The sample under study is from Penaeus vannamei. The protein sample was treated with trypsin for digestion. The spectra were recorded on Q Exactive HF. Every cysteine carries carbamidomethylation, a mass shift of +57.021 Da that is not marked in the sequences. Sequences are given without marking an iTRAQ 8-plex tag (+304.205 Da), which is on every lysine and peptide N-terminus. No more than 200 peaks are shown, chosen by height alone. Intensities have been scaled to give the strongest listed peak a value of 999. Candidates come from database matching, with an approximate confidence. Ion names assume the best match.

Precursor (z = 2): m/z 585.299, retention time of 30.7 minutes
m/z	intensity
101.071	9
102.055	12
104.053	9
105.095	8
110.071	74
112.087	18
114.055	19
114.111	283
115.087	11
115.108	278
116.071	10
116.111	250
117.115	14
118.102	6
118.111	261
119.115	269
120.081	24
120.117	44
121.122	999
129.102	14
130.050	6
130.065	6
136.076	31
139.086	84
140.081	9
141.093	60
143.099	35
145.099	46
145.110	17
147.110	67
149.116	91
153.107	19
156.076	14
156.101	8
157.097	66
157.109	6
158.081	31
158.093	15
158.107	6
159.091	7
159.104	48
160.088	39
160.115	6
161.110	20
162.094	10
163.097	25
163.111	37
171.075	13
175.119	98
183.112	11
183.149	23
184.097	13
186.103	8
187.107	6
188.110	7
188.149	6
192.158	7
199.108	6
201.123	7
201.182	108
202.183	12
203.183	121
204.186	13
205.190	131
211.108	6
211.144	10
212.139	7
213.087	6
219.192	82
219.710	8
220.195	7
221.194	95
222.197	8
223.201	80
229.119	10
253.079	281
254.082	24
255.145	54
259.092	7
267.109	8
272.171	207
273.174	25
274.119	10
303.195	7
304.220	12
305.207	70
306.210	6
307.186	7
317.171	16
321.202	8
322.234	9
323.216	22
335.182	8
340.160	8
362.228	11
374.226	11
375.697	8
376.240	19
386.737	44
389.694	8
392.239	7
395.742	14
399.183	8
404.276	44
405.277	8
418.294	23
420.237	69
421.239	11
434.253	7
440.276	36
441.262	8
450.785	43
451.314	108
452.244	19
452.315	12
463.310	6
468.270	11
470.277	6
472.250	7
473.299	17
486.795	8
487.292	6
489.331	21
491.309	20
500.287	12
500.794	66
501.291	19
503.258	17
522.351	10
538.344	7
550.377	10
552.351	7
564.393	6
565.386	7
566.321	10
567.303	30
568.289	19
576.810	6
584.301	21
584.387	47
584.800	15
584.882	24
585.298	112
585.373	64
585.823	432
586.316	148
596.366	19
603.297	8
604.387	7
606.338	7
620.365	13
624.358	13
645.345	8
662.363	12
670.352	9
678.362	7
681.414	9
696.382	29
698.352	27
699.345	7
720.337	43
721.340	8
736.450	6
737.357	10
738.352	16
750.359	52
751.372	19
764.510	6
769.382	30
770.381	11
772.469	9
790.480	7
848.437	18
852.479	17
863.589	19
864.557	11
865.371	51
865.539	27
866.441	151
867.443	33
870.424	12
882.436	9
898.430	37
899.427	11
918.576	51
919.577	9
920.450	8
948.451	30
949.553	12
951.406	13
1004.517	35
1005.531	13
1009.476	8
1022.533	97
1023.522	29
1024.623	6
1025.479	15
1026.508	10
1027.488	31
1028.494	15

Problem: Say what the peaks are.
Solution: 102.055 -> imm E | 104.053 -> imm M | 112.087 -> imm R-NH3 | 114.111 -> tag reporter | 115.108 -> tag reporter | 116.111 -> tag reporter | 117.115 -> tag reporter | 118.102 -> tag reporter | 118.111 -> tag reporter | 119.115 -> tag reporter | 120.117 -> tag reporter | 121.122 -> tag reporter | 157.109 -> y1-H2O+ | 158.093 -> y1-NH3+ | 175.119 -> y1+ | 255.145 -> y2-NH3+ | 272.171 -> y2+ | 273.174 -> y2+ iso1 | 392.239 -> a1+ | 420.237 -> b1+ | 421.239 -> b1+ iso1 | 472.250 -> y4+ | 567.303 -> b2+ | 585.298 -> prec++ | 603.297 -> y5+ | 670.352 -> a3+ | 698.352 -> b3+ | 750.359 -> y6+ | 751.372 -> b4-H2O+ | 769.382 -> b4+ | 770.381 -> b4+ iso1 | 898.430 -> b5+ | 899.427 -> b5+ iso1

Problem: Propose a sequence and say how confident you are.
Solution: DFMAEPR
Match probability: 99%
Runners-up: none found